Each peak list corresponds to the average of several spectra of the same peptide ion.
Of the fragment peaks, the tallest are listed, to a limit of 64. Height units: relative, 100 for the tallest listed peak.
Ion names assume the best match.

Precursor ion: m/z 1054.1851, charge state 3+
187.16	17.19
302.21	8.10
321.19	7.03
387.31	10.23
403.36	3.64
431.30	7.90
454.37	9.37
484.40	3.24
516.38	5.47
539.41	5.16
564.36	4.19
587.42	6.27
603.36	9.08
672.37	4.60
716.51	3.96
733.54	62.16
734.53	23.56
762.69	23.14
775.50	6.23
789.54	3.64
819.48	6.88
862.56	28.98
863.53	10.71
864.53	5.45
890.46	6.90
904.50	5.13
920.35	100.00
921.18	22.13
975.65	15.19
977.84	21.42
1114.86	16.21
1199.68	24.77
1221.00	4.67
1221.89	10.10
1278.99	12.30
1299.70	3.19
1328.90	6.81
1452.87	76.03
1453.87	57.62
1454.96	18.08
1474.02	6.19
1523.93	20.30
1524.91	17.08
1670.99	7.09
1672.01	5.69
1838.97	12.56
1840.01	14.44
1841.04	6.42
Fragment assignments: y7 (733.54), y8 +E (862.56), y9 +I (975.65), y11 +SH (1199.68), y14 +PGV (1452.87), y15 +A (1523.93), y15^2 (762.69), y16 +F (1670.99), y18 +PA (1838.97), y18^2 (920.35), y19^2 +D (977.84), y24^2 (1278.99), b8 (819.48), y7-NH3 (716.51), b3-H2O (302.21), b6-H2O (587.42), y7 13C (734.53), y8 13C (863.53), y14 13C (1453.87), y15 13C (1524.91), y16 13C (1672.01), y18 13C (1840.01)
Call: GVYVSVDVDC[Carbamidomethyl]LDPAFAPGVSHIEPGGLSFR (prob. 90%)
Modifications: carbamidomethylation on C10 | Chemical formula: C142H214N36O44S | Monoisotopic mass: 3159.5335 Da | Share of listed intensity explained: 73% | Bonds covered: 11 of 29

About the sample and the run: Biological source: Zea mays. For these spectra the fragmentation method was HCD. Low-resolution MS/MS; allow 0.5 m/z on fragment masses.